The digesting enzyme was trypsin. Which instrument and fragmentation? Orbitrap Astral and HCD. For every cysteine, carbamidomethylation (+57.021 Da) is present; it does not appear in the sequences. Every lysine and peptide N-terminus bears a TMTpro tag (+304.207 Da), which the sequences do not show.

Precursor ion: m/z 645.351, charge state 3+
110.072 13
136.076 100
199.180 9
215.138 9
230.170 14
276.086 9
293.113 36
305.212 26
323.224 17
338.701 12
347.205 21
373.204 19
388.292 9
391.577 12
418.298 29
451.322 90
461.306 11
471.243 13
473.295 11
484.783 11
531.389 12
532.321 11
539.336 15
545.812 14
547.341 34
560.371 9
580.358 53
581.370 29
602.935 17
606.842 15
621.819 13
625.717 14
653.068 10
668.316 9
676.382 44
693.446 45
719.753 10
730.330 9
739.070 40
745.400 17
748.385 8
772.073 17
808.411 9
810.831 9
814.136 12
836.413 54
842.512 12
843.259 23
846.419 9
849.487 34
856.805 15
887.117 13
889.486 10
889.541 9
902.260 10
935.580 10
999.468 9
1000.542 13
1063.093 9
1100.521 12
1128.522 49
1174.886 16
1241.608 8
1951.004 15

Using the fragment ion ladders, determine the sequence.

The precursor at m/z 645.351 with charge 3+ has a neutral mass of 1933.031 Da.

Here is the y series, read from the C-terminus and starting from water plus a proton (19.018):
y1 451.322: +432.304 = K(+304.21)
y2 580.358: +129.036 = E
y3 693.446: +113.088 = L/I
y5 935.580: +242.134 = a gap that may be E + L/I (this step gives no order)
MH+ - last y ion: 998.46 = an unassigned stretch

From a start of one proton (1.007), the b ions read from the N-terminal end:
b1 418.298: +417.291 = L/I with the terminal +304.21
b2 547.341: +129.043 = E
b3 676.382: +129.041 = E
b4 836.413: +160.031 = C(+57.02)
b5 999.468: +163.055 = Y
b6 1128.522: +129.054 = E
b7 1241.608: +113.086 = L/I
Step from the last b ion to MH+ less water: 674.42 = an unassigned stretch

matched_peptide = LEECYEIIEK; calculated_mass = 1933.036 Da. Telling L from I takes more than these masses.

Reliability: near certain, 99%
Annotation: y1 at 451.322, y2 at 580.358, y3 at 693.446, y5 at 935.580, b1 at 418.298, b2 at 547.341, b3 at 676.382, b4 at 836.413, b5 at 999.468, b6 at 1128.522, b7 at 1241.608, a6 at 1100.521, YE internal at 293.113, immonium Y at 136.076, cleaved tag at 305.212